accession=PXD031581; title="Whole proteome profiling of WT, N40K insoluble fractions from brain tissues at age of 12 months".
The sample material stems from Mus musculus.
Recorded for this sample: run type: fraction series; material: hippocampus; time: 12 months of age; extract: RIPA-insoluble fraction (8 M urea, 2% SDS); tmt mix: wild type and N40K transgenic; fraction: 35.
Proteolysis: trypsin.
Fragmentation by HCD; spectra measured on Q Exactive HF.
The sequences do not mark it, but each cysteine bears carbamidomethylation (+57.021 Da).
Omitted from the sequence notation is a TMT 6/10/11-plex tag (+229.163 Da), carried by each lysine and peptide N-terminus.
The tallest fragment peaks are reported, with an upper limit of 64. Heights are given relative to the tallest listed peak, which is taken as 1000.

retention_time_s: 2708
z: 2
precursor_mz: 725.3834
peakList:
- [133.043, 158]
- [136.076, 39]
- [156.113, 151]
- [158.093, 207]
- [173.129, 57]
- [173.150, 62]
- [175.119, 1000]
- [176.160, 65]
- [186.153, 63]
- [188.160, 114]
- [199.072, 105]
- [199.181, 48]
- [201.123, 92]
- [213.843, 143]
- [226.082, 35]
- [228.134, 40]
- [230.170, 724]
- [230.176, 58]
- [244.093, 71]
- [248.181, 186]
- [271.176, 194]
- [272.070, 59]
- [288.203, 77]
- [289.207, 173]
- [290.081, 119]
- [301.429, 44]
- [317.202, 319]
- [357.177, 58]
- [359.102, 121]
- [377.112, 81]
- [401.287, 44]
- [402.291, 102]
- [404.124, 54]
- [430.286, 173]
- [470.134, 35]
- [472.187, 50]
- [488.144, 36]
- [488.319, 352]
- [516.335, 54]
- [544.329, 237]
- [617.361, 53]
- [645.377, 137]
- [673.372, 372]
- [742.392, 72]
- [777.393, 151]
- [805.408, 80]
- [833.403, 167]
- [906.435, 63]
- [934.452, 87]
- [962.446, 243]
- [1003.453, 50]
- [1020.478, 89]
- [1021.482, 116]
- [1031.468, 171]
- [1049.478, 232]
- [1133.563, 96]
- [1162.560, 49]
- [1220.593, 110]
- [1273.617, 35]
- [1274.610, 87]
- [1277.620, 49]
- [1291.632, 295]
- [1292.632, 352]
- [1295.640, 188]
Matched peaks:
  175.12 y(1)
  230.17 tag ion
  673.37 b(4)
  488.32 y(4)
  317.20 b(1)
  962.45 b(6)
  544.33 b(3)
  1049.48 b(7)
  158.09 y(1)-NH3
  271.18 y(2)-NH3
  430.29 b(2)
  289.21 a(1)
  1031.47 b(7)-H2O
  833.40 b(5)
  133.04 immonium C(cam)
  777.39 y(6)
  645.38 a(4)
  359.10 int. CES-H2O
  290.08 int. EC
  1021.48 a(7)
  402.29 a(2)
  1133.56 y(9)
  201.12 int. SL
  1020.48 y(8)
  934.45 a(6)
  377.11 int. CES
  805.41 a(5)
  288.20 y(2)
  244.09 int. NE
  906.44 y(7)
  272.07 int. EC-H2O
  357.18 int. LNE
  173.13 int. SL-CO
  516.34 a(3)
  404.12 int. NEC
  617.36 y(5)
  1003.45 y(8)-NH3
  1162.56 b(8)
  401.29 y(3)
  228.13 int. LN
  226.08 int. NE-H2O
Match: SLNECESLLR, 99%
Elemental formula: C57[13C]4H105N16[15N]O21S
Monoisotopic mass: 1448.7496 Da
Precursor mass error: +1.8 ppm
Share of listed intensity explained: 74%
Bond coverage: 9 of 9
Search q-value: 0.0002
Protein match: Disks large homolog 5 (Dlg5, E9Q9R9)